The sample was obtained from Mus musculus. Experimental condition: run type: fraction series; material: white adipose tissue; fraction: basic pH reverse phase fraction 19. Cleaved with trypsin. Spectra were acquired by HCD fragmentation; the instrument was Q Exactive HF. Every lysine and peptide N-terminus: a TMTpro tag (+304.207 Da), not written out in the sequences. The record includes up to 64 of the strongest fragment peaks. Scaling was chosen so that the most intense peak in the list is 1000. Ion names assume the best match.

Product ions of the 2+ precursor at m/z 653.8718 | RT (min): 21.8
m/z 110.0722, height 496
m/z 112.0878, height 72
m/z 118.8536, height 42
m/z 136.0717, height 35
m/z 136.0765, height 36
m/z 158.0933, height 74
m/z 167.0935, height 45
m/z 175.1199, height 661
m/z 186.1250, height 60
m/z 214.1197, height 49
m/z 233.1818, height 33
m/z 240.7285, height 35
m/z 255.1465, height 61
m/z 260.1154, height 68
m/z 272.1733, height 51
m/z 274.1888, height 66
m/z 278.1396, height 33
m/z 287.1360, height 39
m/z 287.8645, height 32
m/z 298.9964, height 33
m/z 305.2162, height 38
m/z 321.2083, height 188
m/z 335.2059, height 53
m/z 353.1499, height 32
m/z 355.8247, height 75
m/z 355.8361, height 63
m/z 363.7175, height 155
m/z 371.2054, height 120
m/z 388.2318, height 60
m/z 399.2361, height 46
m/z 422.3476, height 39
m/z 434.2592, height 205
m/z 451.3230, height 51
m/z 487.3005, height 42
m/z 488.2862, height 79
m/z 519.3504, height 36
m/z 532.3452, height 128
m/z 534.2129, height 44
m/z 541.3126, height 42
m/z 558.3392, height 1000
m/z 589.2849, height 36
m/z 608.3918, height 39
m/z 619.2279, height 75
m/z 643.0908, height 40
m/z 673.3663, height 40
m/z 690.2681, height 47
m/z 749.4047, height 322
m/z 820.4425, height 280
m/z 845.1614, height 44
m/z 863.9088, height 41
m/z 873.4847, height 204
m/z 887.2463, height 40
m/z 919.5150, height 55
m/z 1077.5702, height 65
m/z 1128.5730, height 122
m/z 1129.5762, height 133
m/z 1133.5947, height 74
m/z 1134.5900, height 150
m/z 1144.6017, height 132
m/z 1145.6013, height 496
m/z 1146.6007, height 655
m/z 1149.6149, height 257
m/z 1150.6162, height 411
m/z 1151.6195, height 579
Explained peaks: y1 +R (175.1199); y2 +V (274.1888); y3 +N (388.2318); y4 +V (487.3005); y5 +A (558.3392); y6 +D (673.3663); y8 +LS (873.4847); b1 +E (434.2592); b4 +LSD (749.4047); b5 +A (820.4425); b6 +V (919.5150); y1-NH3 (158.0933); y3-NH3 (371.2054); y5-NH3 (541.3126); a2 (519.3504); immonium R-NH3 (112.0878); cleaved tag (305.2162)
Peptide call: ELSDAVNVR [0.99]
Modified residues: only the fixed ones
Chemical formula: C49[13C]7H96N14[15N]2O19
Calculated mass: 1305.7213 Da
Precursor error: +5.9 ppm
Bond coverage: 7 of 8
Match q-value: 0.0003
Precursor neutral mass: 1305.729 Da